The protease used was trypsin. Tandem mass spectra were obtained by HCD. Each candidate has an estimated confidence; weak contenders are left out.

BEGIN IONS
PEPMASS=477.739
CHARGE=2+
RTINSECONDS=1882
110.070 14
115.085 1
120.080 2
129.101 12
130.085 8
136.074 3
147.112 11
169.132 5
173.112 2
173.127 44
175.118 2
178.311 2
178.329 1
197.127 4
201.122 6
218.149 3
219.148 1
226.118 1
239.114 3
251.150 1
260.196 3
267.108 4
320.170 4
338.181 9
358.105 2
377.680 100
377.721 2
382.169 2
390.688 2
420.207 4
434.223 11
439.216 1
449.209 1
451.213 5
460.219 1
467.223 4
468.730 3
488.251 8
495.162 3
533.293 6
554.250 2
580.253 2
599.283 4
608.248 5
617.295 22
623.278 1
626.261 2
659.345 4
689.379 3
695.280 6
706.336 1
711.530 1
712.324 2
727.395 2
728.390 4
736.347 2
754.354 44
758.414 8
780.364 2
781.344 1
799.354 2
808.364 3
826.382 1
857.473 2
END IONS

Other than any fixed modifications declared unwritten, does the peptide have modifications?
Yes, the peptide is modified: N-ethylmaleimide on C5.

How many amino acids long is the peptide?
Residues: 7.

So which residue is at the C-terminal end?
Lysine [K].

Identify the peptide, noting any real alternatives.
{"SLHEC(+125.05)LK": "99%"}

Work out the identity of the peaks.
ion	m/z
y5++	377.680
y5	754.354
a2	173.127
y4	617.295
Imm-H	110.070
y1-H2O	129.101
y1	147.112
y6++	434.223
b3	338.181
y3	488.251
y1-NH3	130.085
b2	201.122
b5	695.280
internal-LHEC(+125.05)	608.248
y4-H2O	599.283
internal-HE	267.108
b3-H2O	320.170
b4	467.223
b6	808.364
precursor-H2O++	468.730
internal-HE-CO	239.114
internal-HEC(+125.05)	495.162
y2	260.196
internal-EC(+125.05)	358.105
y5-H2O	736.347
a6	780.364
internal-LH	251.150
b4-H2O	449.209

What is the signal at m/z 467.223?
The ion b4 gives the peak at m/z 467.223; it corresponds to the first 4 residues (SLHE), charge 1+.

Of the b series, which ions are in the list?
b2, b3, b4, b5 and b6.